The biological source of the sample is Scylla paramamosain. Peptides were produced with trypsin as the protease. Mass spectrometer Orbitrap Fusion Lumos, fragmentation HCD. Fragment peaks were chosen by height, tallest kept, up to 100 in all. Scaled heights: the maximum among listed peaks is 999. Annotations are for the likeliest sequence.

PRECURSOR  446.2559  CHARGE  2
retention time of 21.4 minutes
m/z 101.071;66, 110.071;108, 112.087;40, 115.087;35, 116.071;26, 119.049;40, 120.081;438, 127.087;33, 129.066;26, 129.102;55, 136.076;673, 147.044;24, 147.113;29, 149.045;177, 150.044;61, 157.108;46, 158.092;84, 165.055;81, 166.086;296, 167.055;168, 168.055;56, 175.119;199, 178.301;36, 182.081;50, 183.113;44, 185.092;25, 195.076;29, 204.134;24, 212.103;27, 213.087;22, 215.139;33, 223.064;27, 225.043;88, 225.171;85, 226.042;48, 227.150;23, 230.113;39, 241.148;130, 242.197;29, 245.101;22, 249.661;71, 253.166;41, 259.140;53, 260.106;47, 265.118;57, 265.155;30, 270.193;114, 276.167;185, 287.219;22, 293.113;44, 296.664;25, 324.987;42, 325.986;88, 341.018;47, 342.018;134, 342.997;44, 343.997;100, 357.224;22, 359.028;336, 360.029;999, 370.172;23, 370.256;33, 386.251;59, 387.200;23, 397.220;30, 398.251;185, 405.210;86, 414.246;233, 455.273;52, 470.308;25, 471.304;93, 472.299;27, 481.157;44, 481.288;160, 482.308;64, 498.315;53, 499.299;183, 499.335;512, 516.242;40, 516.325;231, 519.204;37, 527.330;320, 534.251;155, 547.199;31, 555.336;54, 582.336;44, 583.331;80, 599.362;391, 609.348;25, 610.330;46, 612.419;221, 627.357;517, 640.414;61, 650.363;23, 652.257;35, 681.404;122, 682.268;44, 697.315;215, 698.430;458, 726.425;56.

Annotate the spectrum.
166.086 = y(1); 265.155 = y(2); 270.193 = b(2); 398.251 = b(3); 499.299 = b(4); 627.357 = b(5); 726.425 = b(6); 253.166 = b(2)-NH3; 481.288 = b(4)-H2O; 241.148 = b(4)-H2O^2; 609.348 = b(5)-H2O; 610.330 = b(5)-NH3; 242.197 = a(2); 370.256 = a(3); 471.304 = a(4); 599.362 = a(5); 698.430 = a(6); 101.071 = immonium Q; 112.087 = immonium R-NH3; 120.081 = immonium F

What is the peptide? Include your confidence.
RLQTQVF
Estimated probability: 95%

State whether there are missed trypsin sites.
Total missed: 1 (after R1).